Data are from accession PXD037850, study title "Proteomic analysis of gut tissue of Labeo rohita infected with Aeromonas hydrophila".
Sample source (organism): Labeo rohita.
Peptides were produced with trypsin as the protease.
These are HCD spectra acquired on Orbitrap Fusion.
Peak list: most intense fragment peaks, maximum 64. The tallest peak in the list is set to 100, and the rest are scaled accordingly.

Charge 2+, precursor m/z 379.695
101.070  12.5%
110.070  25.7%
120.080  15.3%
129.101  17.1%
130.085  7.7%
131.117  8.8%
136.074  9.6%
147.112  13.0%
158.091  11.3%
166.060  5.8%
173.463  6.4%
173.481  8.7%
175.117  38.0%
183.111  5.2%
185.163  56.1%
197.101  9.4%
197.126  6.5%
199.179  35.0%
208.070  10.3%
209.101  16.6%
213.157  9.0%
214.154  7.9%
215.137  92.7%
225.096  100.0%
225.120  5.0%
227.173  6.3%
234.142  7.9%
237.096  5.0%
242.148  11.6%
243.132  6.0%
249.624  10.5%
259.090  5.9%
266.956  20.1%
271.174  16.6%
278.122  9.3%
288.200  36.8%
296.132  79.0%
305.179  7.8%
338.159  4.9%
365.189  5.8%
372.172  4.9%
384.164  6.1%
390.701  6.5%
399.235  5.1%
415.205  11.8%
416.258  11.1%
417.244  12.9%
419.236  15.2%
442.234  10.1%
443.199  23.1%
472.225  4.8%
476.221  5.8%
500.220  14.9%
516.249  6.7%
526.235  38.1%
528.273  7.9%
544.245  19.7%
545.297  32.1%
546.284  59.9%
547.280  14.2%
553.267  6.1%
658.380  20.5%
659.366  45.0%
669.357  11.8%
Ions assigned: 110.070 = H immonium; 120.080 = F immonium; 197.101 = a2; 197.126 = y2-H2O; 215.137 = y2; 225.096 = b2; 278.122 = b3-H2O; 296.132 = b3; 415.205 = a4; 443.199 = b4; 516.249 = a5; 526.235 = b5-H2O; 544.245 = b5
Peptide call: SHAFTPV (moderate, 80%)
Observed mass: 757.375 Da